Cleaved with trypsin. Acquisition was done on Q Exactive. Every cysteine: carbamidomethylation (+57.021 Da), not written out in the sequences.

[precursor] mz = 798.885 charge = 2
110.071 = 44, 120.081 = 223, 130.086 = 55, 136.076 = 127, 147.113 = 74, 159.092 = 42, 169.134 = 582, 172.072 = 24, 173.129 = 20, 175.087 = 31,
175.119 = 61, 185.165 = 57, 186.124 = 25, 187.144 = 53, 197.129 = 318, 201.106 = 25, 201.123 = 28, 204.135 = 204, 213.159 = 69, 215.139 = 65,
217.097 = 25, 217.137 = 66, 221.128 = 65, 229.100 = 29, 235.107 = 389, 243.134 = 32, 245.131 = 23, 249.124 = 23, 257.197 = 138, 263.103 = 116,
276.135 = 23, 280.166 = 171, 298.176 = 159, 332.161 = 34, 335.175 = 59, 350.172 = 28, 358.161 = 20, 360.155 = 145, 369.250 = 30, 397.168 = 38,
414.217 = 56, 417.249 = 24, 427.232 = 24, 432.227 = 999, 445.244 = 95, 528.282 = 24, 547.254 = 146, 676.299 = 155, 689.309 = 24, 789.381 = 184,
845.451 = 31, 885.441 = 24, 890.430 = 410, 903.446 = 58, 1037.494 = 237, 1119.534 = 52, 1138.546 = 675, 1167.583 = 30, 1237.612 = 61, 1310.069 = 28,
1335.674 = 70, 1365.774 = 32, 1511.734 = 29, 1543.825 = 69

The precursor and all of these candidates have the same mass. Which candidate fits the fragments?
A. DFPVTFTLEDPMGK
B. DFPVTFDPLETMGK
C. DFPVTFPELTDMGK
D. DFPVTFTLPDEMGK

A; DFPVTFTLEDPMGK. Tally of matched b and y ions: 13 for A, 9 for B, 9 for C and 11 for D.

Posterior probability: 0.99
Matched peaks: 432.227 y4+; 1138.546 y10+; 169.134 internal PV-CO; 890.430 y8+; 235.107 a2+; 197.129 internal PV; 1037.494 y9+; 120.081 imm. F; 204.135 y2+; 789.381 y7+; 280.166 internal PVT-H2O; 298.176 internal PVT; 676.299 y6+; 547.254 y5+; 360.155 b3+; 263.103 b2+; 445.244 internal FPVT; 147.113 y1+; 215.139 internal TL; 221.128 internal TF-CO; 1237.612 y11+; 335.175 y3+; 414.217 y4-H2O+; 130.086 y1-NH3+; 187.144 internal TL-CO; 332.161 a3+; 243.134 internal LE; 229.100 internal PM; 350.172 internal TFT; 201.123 internal VT; 186.124 y2-H2O+; 201.106 internal PM-CO; 249.124 internal TF; 245.131 internal FP; 358.161 internal LED; 173.129 internal VT-CO